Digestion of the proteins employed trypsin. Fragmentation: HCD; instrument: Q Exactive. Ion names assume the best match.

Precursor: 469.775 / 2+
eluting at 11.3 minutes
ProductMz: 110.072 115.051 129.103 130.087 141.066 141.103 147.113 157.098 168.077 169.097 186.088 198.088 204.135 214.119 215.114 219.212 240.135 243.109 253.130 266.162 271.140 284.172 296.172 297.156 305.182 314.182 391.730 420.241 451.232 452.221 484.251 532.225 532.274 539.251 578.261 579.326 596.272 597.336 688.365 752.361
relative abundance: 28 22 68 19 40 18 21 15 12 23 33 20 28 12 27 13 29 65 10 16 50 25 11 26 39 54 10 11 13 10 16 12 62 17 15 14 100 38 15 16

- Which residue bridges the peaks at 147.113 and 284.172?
  That is a gap of 137.059, so it matches histidine (H) (residue mass 137.059).

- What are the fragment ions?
  129.10 y1-18
597.34 y5
110.07 H immonium
284.17 y2
147.11 y1
130.09 y1-17
266.16 y2-18
484.25 y4
579.33 y5-18
420.24 y6^2

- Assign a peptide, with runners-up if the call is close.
  VK(+114.04)LAEHK
Confidence: almost certain
Close rivals: none close

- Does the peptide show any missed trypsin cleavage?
  No missed sites.

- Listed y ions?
  y1, y2, y4, y5 and y6.

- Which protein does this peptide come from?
  Trifunctional purine biosynthetic protein adenosine-3 (GART, P22102), residues 976 to 982.

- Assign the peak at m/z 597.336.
  Ion: y5. m/z: 597.336. Corresponds to the last 5 residues (LAEHK), charge 1+.